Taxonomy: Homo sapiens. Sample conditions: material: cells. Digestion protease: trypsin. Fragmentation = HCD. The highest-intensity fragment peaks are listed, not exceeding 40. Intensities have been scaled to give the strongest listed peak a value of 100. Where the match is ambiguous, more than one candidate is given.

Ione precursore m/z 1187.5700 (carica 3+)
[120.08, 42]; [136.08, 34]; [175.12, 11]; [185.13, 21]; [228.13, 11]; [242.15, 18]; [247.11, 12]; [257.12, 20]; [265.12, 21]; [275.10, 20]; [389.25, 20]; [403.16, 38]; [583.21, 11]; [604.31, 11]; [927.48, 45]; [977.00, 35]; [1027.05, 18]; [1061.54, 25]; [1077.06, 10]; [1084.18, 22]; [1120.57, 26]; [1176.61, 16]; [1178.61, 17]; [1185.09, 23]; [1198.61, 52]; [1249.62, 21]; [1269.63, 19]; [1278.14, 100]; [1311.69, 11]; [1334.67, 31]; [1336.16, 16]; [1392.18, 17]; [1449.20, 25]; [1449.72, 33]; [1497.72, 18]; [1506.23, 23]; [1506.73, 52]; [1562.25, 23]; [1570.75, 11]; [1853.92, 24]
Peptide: EYQQNNDIGEESTVVWQDLIHETEEAITLR with an M+1 precursor
Confidence in the match: likely
Other contenders: EYQQ(+0.98)NNDIGEESTVVWQDLIHETEEAITLR - unlikely
A deamidated peptide is hard to tell from a heavier isotope of the unmodified one.
Protein match: Rab proteins geranylgeranyltransferase component A 2 (CHML, P26374)
Location: 61-90
Protein's organism: Homo sapiens
Measured neutral mass: 3559.688 Da (M+1 peak)
Peak assignments (best match):
immonium Y 136.08
y1 175.12
internal AI 185.13
internal QQ 257.12
a2 265.12
b2-18 275.10
y3 389.25
b3-18 403.16
y15(2+) 927.48
y16(2+) 977.00
y9 1061.54
y18(2+) 1077.06
y19(2+) 1120.57
y20(2+) 1185.09
y10 1198.61
y21(2+) 1249.62
y22-17(2+) 1269.63
y22(2+) 1278.14
y11 1311.69
y23(2+) 1334.67
y24(2+) 1392.18
y25(2+) 1449.20
y26-17(2+) 1497.72
y26(2+) 1506.23
y26(2+) M+1 1506.73
y15 1853.92